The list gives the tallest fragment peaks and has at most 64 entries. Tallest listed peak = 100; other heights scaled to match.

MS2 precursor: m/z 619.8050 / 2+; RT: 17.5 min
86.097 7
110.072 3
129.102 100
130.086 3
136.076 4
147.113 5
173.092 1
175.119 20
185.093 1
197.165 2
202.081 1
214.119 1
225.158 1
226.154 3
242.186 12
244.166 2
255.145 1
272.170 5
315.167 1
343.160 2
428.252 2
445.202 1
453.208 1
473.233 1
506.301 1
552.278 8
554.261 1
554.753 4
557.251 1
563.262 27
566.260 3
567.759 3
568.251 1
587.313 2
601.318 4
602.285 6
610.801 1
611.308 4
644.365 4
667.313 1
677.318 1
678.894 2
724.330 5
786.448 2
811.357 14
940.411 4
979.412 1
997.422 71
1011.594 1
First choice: LKGESGDVYDR 0.99
Elemental formula: C52H83N15O20
Calculated monoisotopic mass: 1237.5939 Da
Error: +1.3 ppm
Share of listed intensity explained: 51%
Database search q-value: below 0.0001
From protein: Dolichyl-diphosphooligosaccharide--protein glycosyltransferase subunit 1 (100116460, A0A7M7J4Z7)
Position in protein: 532-542
Organism: Nasonia vitripennis
Precursor neutral mass: 1237.595 Da
Order not shown by the fragments: G3-E4, G6-D7, Y9-D10
Fragment assignments:
- 175.119: y1+
- 453.208: y3+
- 552.278: y4+
- 724.330: y6+
- 811.357: y7+
- 997.422: y9+
- 563.262: y10++
- 242.186: b2+
- 428.252: b4+
- 979.412: y9-H2O+
- 554.261: y10-H2O++
- 554.753: y10-NH3++
- 225.158: b2-NH3+
- 610.801: precursor-H2O++
- 315.167: int(KGE)
- 86.097: imm. L/I
- 136.076: imm. Y

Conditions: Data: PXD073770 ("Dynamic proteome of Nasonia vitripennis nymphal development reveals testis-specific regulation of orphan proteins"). Sample organism: Nasonia vitripennis. For digestion, trypsin was used. For these measurements the instrument was Q Exactive HF.